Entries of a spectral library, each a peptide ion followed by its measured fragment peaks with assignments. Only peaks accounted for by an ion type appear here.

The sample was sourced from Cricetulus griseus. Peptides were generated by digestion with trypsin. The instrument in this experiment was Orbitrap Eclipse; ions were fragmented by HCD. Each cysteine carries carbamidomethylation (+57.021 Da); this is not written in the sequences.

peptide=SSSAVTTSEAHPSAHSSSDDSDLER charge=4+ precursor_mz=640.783
159.076 14 internal SA
175.071 29 b2
175.119 23 y1
244.093 34 b3-H2O
258.145 13 internal SAV
315.130 32 b4-H2O
333.141 12 b4
417.245 15 y3
619.305 14 y5
642.941 14 y18+++
676.623 22 y19+++
676.957 30 b21+++
710.305 100 y20+++
743.327 46 y21+++
751.822 57 y14++
811.347 11 y15-H2O++
820.350 17 y15++
855.869 14 y16++
856.369 16 y16++ isotope
936.391 11 y8
963.907 38 y18++
1014.430 41 y19++
1023.421 22 y9
1064.955 39 y20++
1110.456 22 y10
1502.628 10 y14
Estimated confidence: near certain, 99%